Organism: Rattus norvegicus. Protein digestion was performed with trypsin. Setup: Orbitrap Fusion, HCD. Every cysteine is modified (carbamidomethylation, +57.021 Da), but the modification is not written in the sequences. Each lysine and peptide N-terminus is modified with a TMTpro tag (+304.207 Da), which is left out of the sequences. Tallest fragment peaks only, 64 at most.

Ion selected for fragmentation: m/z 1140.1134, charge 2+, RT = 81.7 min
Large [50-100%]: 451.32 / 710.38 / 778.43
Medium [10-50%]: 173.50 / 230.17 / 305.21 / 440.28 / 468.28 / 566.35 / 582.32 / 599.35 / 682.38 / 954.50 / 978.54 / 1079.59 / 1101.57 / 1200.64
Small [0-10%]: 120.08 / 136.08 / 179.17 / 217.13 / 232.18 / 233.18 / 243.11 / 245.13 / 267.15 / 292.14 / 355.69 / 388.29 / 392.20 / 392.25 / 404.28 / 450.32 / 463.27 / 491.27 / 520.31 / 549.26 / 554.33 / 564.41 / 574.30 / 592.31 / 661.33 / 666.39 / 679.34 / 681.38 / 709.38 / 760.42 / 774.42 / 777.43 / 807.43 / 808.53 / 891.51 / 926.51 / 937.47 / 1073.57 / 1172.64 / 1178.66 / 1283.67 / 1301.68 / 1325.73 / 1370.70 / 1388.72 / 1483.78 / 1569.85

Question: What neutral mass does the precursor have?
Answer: 2278.212 Da, the result of (m/z minus 1.00728) times 2.

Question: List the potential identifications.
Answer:
  YNQPFFVTSLPDDK (99%)

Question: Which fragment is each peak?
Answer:
mz,ion
451.32,y1
566.35,y2
681.38,y3
778.43,y4
891.51,y5
978.54,y6
1079.59,y7
1178.66,y8
1325.73,y9
1569.85,y11
468.28,b1
582.32,b2
710.38,b3
807.43,b4
954.50,b5
1101.57,b6
1200.64,b7
1301.68,b8
1388.72,b9
760.42,y4-H2O
937.47,b5-NH3
1283.67,b8-H2O
1370.70,b9-H2O
1483.78,b10-H2O
440.28,a1
554.33,a2
682.38,a3
926.51,a5
1073.57,a6
1172.64,a7
217.13,int PF-CO
243.11,int NQ
245.13,int PF
392.20,int PFF
491.27,int PFFV
592.31,int PFFVT
679.34,int PFFVTS
120.08,immonium F
136.08,immonium Y
305.21,cleaved tag

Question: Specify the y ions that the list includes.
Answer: y1, y2, y3, y4, y5, y6, y7, y8, y9 and y11.